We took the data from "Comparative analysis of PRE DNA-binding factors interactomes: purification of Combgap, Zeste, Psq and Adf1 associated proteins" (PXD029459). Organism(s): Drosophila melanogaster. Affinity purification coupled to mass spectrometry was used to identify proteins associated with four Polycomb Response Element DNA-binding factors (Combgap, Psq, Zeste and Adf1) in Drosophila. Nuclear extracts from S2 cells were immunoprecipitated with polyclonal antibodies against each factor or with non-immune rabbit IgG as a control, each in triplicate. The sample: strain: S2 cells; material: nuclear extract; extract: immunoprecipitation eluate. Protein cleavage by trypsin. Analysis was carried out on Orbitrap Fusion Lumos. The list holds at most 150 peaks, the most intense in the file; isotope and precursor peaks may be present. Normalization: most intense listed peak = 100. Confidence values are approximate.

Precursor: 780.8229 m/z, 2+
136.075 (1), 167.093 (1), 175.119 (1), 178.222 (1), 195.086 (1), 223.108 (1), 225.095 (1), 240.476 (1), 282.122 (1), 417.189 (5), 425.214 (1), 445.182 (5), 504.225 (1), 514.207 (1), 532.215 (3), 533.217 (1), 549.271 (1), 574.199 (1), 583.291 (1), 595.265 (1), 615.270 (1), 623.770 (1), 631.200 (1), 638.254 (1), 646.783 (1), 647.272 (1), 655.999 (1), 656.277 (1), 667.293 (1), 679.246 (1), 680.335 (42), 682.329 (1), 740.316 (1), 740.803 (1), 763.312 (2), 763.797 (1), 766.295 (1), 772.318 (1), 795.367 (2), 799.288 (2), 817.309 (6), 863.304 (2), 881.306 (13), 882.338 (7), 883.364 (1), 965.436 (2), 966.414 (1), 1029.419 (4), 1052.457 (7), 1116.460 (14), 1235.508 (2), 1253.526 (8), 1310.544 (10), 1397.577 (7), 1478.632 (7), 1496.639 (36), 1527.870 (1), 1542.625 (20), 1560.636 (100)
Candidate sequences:
1. YSGHSM[+15.9949]SDPGTSYR (confidence 99%)
Modified residues: oxidation on M6; Formula: C64H93N19O25S; Error: +0.1 ppm; Cleavages seen: 11 of 13; Precursor neutral mass: 1559.631 Da
What each peak is:
175.119 y1
425.214 y3
583.291 y5
680.335 y6
795.367 y7
1029.419 y9
1116.460 y10
1253.526 y11
1310.544 y12
1397.577 y13
445.182 b4
532.215 b5
679.246 b6
881.306 b8
965.436 y9-CH4SO
1052.457 y10-CH4SO
1235.508 y11-H2O
514.207 b5-H2O
817.309 b8-CH4SO
863.304 b8-H2O
223.108 a2
417.189 a4
772.318 precursor-NH3(2+)
1560.636 precursor
282.122 int SGH
136.075 immonium Y
533.217 b5 isotope